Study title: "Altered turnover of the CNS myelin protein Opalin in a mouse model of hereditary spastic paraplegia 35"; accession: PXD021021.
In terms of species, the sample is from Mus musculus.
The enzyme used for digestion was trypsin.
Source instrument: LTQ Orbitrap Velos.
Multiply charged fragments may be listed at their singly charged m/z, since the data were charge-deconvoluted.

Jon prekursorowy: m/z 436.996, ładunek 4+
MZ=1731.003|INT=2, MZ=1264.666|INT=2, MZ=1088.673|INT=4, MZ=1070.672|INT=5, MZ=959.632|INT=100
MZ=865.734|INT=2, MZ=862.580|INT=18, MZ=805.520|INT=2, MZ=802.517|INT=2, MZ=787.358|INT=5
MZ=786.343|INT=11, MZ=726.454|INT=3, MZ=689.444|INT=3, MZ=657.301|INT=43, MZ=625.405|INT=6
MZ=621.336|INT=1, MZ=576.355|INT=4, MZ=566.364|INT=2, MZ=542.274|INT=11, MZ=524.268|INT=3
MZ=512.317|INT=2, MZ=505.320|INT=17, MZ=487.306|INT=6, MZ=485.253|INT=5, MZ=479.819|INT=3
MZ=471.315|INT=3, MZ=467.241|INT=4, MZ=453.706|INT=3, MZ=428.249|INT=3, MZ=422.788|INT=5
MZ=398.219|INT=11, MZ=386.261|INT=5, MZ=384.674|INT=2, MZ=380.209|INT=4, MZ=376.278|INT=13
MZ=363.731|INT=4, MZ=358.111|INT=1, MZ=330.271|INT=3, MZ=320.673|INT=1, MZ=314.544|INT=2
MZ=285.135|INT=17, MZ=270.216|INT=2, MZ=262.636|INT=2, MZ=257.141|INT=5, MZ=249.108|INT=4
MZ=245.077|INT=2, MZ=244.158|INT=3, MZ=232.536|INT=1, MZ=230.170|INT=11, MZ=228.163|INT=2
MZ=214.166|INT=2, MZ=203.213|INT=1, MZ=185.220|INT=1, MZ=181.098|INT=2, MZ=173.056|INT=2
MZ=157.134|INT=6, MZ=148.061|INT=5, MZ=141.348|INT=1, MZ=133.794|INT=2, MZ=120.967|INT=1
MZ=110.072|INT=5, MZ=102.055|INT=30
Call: HFISGDEPK(+229.16)EK(+229.16) [very strong, 99%]
PTMs: a TMT 6/10/11-plex tag on K9 and a TMT 6/10/11-plex tag on K11; Molecular formula: C73[13C]8H127N17[15N]2O23; Share of listed intensity explained: 78%; Bond coverage: 9 of 10; Protein match: 2',3'-cyclic-nucleotide 3'-phosphodiesterase (Cnp, P16330); Organism: Mus musculus; Neutral mass: 1743.955 Da; Residues whose order the peaks leave open: H1-F2
Annotated peaks: 376.278 y1, 505.320 y2, 862.580 y3, 959.632 y4, 1088.673 y5, 285.135 b2, 398.219 b3, 485.253 b4, 542.274 b5, 657.301 b6, 786.343 b7, 487.306 y2-H2O, 244.158 y2-H2O++, 422.788 y3-H2O++, 471.315 y4-H2O++, 1070.672 y5-H2O, 380.209 b3-H2O, 467.241 b4-H2O, 524.268 b5-H2O, 262.636 b5-H2O++, 384.674 b7-H2O++, 257.141 a2, 173.056 int GD, 245.077 int DE, 102.055 imm. E, 110.072 imm. H, 230.170 cleaved tag